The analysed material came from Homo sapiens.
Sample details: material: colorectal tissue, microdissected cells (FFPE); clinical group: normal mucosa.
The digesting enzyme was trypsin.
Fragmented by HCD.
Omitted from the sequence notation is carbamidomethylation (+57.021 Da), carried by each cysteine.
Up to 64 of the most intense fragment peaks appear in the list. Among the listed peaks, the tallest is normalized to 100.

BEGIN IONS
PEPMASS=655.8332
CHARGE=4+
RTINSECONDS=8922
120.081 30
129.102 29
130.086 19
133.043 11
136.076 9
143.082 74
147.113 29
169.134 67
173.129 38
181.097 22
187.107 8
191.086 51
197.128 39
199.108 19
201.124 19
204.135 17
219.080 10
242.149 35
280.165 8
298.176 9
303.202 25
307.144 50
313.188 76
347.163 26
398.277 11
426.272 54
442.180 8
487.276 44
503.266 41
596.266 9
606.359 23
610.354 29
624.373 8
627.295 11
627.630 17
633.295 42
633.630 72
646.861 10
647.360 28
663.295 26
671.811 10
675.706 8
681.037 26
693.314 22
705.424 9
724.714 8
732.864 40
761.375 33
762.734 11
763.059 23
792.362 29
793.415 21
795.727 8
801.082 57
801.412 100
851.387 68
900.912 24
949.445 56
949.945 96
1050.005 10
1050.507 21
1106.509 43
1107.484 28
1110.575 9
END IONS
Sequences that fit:
#1 IQALPTVPVTEEHVGSGLECPVCK - 99%
Mods: only the fixed ones; Molecular formula: C113H186N30O37S2; Monoisotopic mass: 2619.3037 Da; Share of listed intensity explained: 44%; Backbone bonds with an ion: 13 of 23; Protein match: E3 ubiquitin-protein ligase RNF126 (RNF126, Q9BV68); Location: 210-233; Residues whose order the peaks leave open: I1-Q2, P5-T6, T10-E12, H13-V14, G15-E19, P21-V22
Assignments:
  129.102 y1-H2O
  130.086 y1-NH3
  133.043 Imm-C(cam)
  147.113 y1
  242.149 b2
  280.165 internal PTV-H2O
  298.176 internal PTV
  307.144 y2
  313.188 b3
  398.277 a4
  426.272 b4
  503.266 y4
  606.359 b6-H2O
  624.373 b6
  633.295 y17+++
  633.630 y17+++ M+1
  663.295 y5
  671.811 y12++
  705.424 b7-H2O
  851.387 y15++
  900.912 y16++
  949.445 y17++
  949.945 y17++ M+1
  1106.509 y10